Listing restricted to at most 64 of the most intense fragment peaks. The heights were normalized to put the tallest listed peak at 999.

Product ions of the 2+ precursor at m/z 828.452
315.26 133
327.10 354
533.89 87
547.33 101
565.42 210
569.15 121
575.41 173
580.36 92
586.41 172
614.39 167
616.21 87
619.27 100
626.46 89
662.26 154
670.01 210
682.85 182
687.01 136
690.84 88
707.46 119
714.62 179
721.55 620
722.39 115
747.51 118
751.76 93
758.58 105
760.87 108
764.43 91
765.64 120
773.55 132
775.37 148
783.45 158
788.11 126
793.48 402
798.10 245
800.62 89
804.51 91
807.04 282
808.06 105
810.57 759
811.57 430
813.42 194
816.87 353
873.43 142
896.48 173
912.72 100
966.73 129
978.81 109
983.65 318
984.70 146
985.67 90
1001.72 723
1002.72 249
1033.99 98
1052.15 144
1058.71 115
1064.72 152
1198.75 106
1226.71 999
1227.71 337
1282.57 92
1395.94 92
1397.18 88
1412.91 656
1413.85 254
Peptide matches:
#1 TISQPKPELSPYAPK (prob. 99%)
Mods: none; Calculated mass: 1654.8930 Da; Bonds covered: 9 of 14; Protein match: Polyribonucleotide nucleotidyltransferase (pnp, Q18BI4); Location: 542-556; Species: Clostridioides difficile; Observed mass: 1654.889 Da
Ions assigned: y11 1226.71, y9 1001.72, b13 1412.91, y13(2+) 721.55, y11 isotope 1227.71, b13 isotope 1413.85, y9 isotope 1002.72, y10(2+) 565.42, y5 575.41, y6 662.26, b10-NH3 1064.72, y7 775.37, y3 315.26, y7-NH3 758.58

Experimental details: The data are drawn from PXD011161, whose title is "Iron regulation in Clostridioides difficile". Taxonomy: Clostridioides difficile 050-P50-2011. The protease used was trypsin. Mass spectrometer LTQ Orbitrap Elite, fragmentation CID. Expect fragment mass errors of up to 0.5 m/z.